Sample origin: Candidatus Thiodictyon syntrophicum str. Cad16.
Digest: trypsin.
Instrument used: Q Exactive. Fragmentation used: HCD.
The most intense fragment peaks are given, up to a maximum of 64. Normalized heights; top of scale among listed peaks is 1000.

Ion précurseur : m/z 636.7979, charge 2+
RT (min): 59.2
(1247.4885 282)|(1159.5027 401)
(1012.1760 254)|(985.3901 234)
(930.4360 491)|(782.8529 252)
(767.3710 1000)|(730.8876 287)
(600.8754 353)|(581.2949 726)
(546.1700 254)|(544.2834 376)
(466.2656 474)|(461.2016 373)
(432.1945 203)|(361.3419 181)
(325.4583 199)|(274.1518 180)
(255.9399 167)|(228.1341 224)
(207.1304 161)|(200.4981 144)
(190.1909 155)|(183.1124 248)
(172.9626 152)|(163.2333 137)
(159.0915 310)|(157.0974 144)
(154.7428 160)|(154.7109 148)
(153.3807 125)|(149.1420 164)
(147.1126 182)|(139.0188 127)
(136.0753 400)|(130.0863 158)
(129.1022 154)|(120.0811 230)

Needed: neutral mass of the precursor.
Computed: 1271.581 Da. Method: (m/z − 1.00728) × 2.

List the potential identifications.
INDYWDGYVK, 99%

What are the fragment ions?
147.11 = y1+; 466.27 = y4+; 581.29 = y5+; 767.37 = y6+; 930.44 = y7+; 1159.50 = y9+; 228.13 = b2+; 129.10 = y1-H2O+; 130.09 = y1-NH3+; 136.08 = immonium Y; 159.09 = immonium W

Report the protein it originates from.
Glutathione-disulfide reductase (THSYN_16980, A0A2K8UA64), residues 94 to 103.